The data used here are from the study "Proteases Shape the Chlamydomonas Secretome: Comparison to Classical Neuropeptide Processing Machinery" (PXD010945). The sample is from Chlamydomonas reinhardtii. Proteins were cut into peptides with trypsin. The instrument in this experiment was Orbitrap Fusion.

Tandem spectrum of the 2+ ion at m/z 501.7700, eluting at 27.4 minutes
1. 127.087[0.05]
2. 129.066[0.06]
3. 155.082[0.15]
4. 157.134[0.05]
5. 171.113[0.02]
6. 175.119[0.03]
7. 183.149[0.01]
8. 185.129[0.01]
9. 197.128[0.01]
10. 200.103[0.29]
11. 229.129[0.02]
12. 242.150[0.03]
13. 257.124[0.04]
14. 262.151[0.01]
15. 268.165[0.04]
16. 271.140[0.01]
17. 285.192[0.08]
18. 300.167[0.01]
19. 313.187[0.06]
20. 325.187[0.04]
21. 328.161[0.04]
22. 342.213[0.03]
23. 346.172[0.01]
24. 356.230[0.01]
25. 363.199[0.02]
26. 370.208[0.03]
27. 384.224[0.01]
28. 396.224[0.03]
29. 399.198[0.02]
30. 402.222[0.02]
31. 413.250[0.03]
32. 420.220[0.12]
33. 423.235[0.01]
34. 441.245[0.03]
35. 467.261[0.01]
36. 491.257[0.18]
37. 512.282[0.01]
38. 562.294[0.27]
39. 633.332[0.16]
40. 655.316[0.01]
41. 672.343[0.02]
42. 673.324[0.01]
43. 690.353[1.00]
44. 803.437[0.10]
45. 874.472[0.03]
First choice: GAALGAAAGTSR
Confidence in the match: 99%
Modified residues: none
Elemental formula: C40H71N15O15
Explained intensity: 84%
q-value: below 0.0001
Source protein: 5-methyltetrahydropteroyltriglutamate--homocysteine S-methyltransferase (CHLRE_03g180750v5, A8JH37)
Location: 798-809
Species: Chlamydomonas reinhardtii
Stretches of unproven order: G1-A2
Identified fragments:
1. 127.087[0.05] ?
2. 129.066[0.06] b2+
3. 155.082[0.15] ?
4. 157.134[0.05] int AL-CO
5. 171.113[0.02] int LG
6. 175.119[0.03] y1+
7. 183.149[0.01] ?
8. 185.129[0.01] int AL
9. 197.128[0.01] ?
10. 200.103[0.29] b3+
11. 229.129[0.02] ?
12. 242.150[0.03] int ALG
13. 257.124[0.04] ?
14. 262.151[0.01] y2+
15. 268.165[0.04] ?
16. 271.140[0.01] int GAAA
17. 285.192[0.08] a4+
18. 300.167[0.01] ?
19. 313.187[0.06] b4+
20. 325.187[0.04] ?
21. 328.161[0.04] ?
22. 342.213[0.03] a5+
23. 346.172[0.01] y3-NH3+
24. 356.230[0.01] ?
25. 363.199[0.02] y3+
26. 370.208[0.03] b5+
27. 384.224[0.01] ?
28. 396.224[0.03] ?
29. 399.198[0.02] ?
30. 402.222[0.02] y9++
31. 413.250[0.03] a6+
32. 420.220[0.12] y4+
33. 423.235[0.01] b6-H2O+
34. 441.245[0.03] b6+
35. 467.261[0.01] ?
36. 491.257[0.18] y5+
37. 512.282[0.01] b7+
38. 562.294[0.27] y6+
39. 633.332[0.16] y7+
40. 655.316[0.01] ?
41. 672.343[0.02] y8-H2O+
42. 673.324[0.01] y8-NH3+
43. 690.353[1.00] y8+
44. 803.437[0.10] y9+
45. 874.472[0.03] y10+